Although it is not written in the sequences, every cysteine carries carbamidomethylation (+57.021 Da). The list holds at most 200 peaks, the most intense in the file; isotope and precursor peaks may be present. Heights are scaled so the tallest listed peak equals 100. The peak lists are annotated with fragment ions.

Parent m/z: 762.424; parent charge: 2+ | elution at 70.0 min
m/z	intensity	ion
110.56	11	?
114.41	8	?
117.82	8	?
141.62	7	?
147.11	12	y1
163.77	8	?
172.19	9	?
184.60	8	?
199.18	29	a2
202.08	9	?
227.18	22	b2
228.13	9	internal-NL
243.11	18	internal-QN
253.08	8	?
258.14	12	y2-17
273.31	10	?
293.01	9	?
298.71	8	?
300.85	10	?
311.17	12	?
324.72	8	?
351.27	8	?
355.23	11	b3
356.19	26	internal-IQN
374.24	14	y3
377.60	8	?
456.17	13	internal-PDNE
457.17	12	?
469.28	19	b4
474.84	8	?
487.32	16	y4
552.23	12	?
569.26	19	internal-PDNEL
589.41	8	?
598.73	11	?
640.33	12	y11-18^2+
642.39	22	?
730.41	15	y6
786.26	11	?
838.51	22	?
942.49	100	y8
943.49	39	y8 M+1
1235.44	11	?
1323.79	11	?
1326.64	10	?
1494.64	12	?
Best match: IIQNLPDNELVQK, 0.99
Modified residues: none
Theoretical neutral mass: 1522.8355 Da
Cleavages seen: 8 of 12
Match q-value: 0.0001
Source protein: Arginine--tRNA ligase, cytoplasmic (RARS1, A0A671U902)
Position in protein: 149-161
Taxon: Sparus aurata
Observed mass: 1522.833 Da
Residues whose order the peaks leave open: P6-D7, N8-E9, V11-Q12

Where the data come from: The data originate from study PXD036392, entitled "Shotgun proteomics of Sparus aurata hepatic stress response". The biological source of the sample is Sparus aurata. Recorded for this sample: material: liver; trial: overcrowding; time: 54 days. Cleavage enzyme: trypsin. The instrument in this experiment was Q Exactive.